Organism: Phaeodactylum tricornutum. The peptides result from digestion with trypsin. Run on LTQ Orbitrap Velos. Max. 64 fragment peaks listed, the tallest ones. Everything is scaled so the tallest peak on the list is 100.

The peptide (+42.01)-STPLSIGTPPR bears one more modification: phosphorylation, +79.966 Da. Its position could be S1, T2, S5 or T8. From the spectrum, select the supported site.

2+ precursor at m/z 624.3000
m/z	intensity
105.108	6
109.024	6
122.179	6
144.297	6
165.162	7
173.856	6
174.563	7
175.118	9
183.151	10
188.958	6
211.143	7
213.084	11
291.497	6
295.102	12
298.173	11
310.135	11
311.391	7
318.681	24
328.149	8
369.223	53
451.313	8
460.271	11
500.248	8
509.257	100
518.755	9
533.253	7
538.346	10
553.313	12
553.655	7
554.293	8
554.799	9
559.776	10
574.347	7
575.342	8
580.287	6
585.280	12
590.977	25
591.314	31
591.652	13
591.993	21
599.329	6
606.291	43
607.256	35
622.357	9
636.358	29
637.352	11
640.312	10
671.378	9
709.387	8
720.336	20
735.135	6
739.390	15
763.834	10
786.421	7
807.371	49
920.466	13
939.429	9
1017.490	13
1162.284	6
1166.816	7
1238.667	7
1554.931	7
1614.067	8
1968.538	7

The modification is located at T8, i.e. (+42.01)-STPLSIGT(+79.97)PPR. Fits T8, not S5: y5 at 607.256 and y6 at 720.336. The evidence from y9²⁺ at 509.257, y5 at 607.256 and y7 at 807.371 fits T8 and not T2. It is T8, and not S1, that fits y9²⁺ at 509.257, y5 at 607.256 and y7 at 807.371.

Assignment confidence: near certain, 99%
Matched peaks: {"175.118": "y1", "211.143": "internal PL", "213.084": "b2-H2O", "298.173": "internal PLS", "310.135": "b3-H2O", "328.149": "b3", "369.223": "y3", "460.271": "y9-H3PO4²⁺", "500.248": "y9-H2O²⁺", "509.257": "y9²⁺", "559.776": "y10²⁺", "607.256": "y5", "622.357": "y6-H3PO4", "709.387": "y7-H3PO4", "720.336": "y6", "807.371": "y7", "920.466": "y8"}